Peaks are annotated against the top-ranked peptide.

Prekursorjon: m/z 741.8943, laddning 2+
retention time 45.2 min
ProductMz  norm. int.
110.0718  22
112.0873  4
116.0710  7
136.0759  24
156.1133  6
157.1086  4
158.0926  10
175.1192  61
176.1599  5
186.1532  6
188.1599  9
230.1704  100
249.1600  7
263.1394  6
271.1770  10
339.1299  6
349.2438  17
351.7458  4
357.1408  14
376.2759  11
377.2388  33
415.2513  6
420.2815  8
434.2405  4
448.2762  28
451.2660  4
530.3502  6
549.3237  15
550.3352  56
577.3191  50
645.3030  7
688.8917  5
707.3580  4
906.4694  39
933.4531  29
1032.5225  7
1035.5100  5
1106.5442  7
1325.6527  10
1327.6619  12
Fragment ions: 230.1704 -> whole tag; 175.1192 -> y1; 550.3352 -> y4; 577.3191 -> b3; 906.4694 -> y8; 377.2388 -> b1; 933.4531 -> b7; 448.2762 -> b2; 136.0759 -> Y immonium; 349.2438 -> a1; 549.3237 -> a3; 357.1408 -> int. PGSD; 158.0926 -> y1-17; 271.1770 -> y2-17; 420.2815 -> a2; 1106.5442 -> y10; 1032.5225 -> b8; 263.1394 -> int. VY; 1035.5100 -> y9; 434.2405 -> y3-17; 157.1086 -> y1-18; 451.2660 -> y3; 112.0873 -> R-17 immonium
Potential peptides: {"[+229.1629]-FAEPGSDVYLR": "near certain, 99%"}
Modified residues: a TMT 6/10/11-plex tag on the N-terminus | Chemical formula: C65[13C]4H104N15[15N]O20 | Calculated monoisotopic mass: 1481.7717 Da | Mass error: +1.6 ppm | Bond coverage: 6 of 10 | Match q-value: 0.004 | Specificity: one end was not made by the enzyme

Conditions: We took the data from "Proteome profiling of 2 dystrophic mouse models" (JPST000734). Sample from Mus musculus. The sample: strain: C57BL/6 background; material: tibialis anterior muscle; health: mixed: healthy and Duchenne muscular dystrophy models; time: 16 weeks of age; multiplexed genotypes: wild type, mdx, mdx52 (3 mice each); fraction: IEF fraction 36. The proteins underwent trypsin digestion. Data were collected with HCD fragmentation on Q Exactive.